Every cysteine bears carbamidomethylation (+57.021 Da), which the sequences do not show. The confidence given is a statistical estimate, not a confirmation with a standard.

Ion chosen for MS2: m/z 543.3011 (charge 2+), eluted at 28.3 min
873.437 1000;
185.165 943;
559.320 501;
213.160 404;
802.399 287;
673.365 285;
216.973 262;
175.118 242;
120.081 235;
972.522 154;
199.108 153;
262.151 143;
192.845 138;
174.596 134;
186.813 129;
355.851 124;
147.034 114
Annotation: 175.118 y1; 185.165 a2; 199.108 int PT; 213.160 b2; 262.151 y2; 559.320 y5; 673.365 y6; 802.399 y7; 873.437 y8; 972.522 y9
Best match: IVAENPTVSR
Certainty: 0.99
Monoisotopic mass: 1084.5877 Da
Bonds covered: 7 of 9
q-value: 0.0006
Protein match: Flavohemoprotein (KXV57_003729, A0A9P8NKR7)
Protein positions: 349-358
Taxon: Aspergillus fumigatus
Observed mass: 1084.588 Da

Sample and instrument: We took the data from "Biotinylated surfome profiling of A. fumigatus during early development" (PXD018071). Source species: Aspergillus fumigatus CEA10. The sample: strain: CEA10; extract: SDS buffer extract. Protease: trypsin. The peptides were measured on Q Exactive HF.